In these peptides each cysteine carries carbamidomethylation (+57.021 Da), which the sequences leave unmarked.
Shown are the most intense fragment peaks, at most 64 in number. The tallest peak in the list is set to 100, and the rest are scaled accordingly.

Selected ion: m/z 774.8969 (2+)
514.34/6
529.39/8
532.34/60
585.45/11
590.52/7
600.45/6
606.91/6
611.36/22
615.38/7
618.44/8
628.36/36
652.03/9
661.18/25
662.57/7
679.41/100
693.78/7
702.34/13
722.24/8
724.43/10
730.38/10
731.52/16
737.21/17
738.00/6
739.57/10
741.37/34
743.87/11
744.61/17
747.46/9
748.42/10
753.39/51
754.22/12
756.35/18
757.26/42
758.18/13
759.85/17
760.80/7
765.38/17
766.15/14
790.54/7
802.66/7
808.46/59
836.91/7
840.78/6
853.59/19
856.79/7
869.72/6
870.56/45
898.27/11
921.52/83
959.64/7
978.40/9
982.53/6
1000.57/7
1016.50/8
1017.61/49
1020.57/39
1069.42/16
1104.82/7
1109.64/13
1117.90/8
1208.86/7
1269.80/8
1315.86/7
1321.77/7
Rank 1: DIEK(carb)VIEFPNSSK
Certainty: likely, 75%
Also possible: (carb)-DIEKVIEFPNSSK (unlikely, 15%)
Source protein: Inosine-5'-monophosphate dehydrogenase (guaB, P21879); Protein positions: 203-215; Taxon: Bacillus subtilis; Precursor neutral mass: 1547.779 Da
Assignments, taking the likeliest candidate: y6 at 679.41 | y8 at 921.52 | y5 at 532.34 | y7 at 808.46 | b8 at 1017.61 | b7 at 870.56 | y9 at 1020.57 | b5 at 628.36 | b6 at 741.37 | y11^2+ at 661.18 | b5-17 at 611.36 | b6-17 at 724.43 | y11-18^2+ at 652.03 | b4 at 529.39 | b11 at 1315.86 | b8-17 at 1000.57 | y7-18 at 790.54 | a5 at 600.45 | y5-18 at 514.34

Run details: Source species: Bacillus subtilis subsp. subtilis str. 168. Sample details: strain: 168 trp+; material: cells; extract: Lys-C digest; method: LTQ Orbitrap Elite, CID. The data were collected using CID fragmentation. Low-resolution MS/MS; allow 0.5 m/z on fragment masses.